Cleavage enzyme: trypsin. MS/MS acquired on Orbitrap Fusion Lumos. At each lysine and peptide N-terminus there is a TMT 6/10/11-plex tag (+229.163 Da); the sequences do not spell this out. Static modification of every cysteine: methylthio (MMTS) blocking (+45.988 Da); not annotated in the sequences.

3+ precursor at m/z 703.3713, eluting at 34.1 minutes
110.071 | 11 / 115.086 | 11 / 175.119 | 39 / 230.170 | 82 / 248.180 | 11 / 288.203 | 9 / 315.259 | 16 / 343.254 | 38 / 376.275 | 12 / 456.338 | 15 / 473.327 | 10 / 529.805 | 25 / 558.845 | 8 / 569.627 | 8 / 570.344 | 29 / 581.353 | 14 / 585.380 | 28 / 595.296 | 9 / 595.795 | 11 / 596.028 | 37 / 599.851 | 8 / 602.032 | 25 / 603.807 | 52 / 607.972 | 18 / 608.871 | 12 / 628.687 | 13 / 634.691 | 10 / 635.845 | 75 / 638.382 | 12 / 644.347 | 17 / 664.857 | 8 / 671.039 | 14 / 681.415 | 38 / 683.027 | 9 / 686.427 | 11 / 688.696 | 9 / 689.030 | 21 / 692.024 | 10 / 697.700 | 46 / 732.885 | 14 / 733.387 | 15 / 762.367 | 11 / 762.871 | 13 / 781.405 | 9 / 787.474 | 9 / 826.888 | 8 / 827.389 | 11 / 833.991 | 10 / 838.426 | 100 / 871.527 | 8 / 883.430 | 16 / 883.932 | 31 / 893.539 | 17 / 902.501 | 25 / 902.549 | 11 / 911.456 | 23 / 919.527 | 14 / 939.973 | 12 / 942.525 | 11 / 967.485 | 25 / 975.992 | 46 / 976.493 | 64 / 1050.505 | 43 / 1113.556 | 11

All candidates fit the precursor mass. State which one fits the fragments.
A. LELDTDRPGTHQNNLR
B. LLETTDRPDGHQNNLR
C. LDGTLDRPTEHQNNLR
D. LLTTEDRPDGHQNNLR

B fits best.

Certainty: 99%
Matched peaks: 110.071 is H immonium; 175.119 is y1; 230.170 is intact tag; 288.203 is y2; 315.259 is a1; 343.254 is b1; 456.338 is b2; 529.805 is b7^2+; 585.380 is b3; 595.296 is y10-17^2+; 595.795 is y10-17^2+ M+1; 603.807 is y10^2+; 635.845 is b9^2+; 644.347 is y5; 686.427 is b4; 697.700 is prec-17^3+; 732.885 is b11^2+; 733.387 is b11^2+ M+1; 762.367 is y13^2+; 762.871 is y13^2+ M+1; 781.405 is y6; 787.474 is b5; 826.888 is y14^2+; 827.389 is y14^2+ M+1; 838.426 is y7; 883.430 is y15^2+; 883.932 is y15^2+ M+1; 902.501 is b6; 1050.505 is y9